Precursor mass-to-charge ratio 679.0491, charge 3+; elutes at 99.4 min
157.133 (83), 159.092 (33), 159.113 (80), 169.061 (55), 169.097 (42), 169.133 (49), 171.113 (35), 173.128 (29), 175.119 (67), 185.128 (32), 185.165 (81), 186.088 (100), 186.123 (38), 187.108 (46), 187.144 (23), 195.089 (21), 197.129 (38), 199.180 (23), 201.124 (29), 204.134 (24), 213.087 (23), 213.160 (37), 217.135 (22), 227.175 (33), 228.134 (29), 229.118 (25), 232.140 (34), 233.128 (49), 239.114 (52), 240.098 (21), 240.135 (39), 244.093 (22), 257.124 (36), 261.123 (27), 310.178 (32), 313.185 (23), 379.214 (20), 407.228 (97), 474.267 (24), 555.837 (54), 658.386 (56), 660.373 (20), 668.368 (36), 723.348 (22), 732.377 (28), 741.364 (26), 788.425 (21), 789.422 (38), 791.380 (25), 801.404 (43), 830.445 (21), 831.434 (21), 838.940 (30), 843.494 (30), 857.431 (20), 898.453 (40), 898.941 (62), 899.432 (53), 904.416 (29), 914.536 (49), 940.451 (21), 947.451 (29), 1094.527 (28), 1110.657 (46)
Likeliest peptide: AIQQQIENPVAK(cam)AILEGR
Confidence in the match: very likely
Error: +1.6 ppm | Bond coverage: 9 of 17 | Taxon: Cupriavidus metallidurans | Neutral mass: 2034.125 Da
Labelled peaks: 157.133 [a(2)] | 175.119 [y(1)] | 185.128 [b(2)] | 232.140 [y(2)] | 313.185 [b(3)] | 474.267 [y(4)] | 555.837 [y(10) 2+] | 658.386 [y(6)] | 668.368 [y(12)-H2O 2+] | 789.422 [y(14)-NH3 2+] | 843.494 [y(7)] | 914.536 [y(8)] | 1110.657 [y(10)]

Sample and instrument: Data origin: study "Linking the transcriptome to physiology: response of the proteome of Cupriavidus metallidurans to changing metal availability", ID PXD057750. The sample under study is from Cupriavidus metallidurans CH34. Recorded for this sample: medium: Tris-buffered mineral salt medium with sodium gluconate. The proteins underwent trypsin digestion. MS2 spectra: HCD, acquired on Orbitrap Exploris 480.